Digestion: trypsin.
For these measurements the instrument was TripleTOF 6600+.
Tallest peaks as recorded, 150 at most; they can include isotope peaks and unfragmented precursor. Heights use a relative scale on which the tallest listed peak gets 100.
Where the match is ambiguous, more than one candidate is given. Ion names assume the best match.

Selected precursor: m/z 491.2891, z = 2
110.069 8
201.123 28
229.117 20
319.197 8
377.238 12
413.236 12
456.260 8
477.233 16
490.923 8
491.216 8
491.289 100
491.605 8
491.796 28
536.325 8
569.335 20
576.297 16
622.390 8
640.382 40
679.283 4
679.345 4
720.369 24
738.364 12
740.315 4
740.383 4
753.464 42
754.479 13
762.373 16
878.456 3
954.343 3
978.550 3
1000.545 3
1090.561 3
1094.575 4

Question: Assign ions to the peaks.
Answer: imm H = 110.069, a_2 = 201.123, b_2 = 229.117, y_3 = 319.197, y_7 2+ = 377.238, b_4 = 413.236, y_4 = 456.260, parent 2+ = 491.289, y_5 = 569.335, y_6 = 640.382, y_7 = 753.464

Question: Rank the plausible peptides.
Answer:
* DILAIHTAK - very high, 99%

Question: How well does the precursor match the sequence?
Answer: Theoretical m/z = 491.2900, thus error = -1.9 ppm.

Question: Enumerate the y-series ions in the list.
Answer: y3, y4, y5, y6 and y7.

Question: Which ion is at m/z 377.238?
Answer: mz=377.238; ion=y_7 2+; description=the last 7 residues (LAIHTAK), charge 2+

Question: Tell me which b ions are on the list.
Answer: b2 and b4.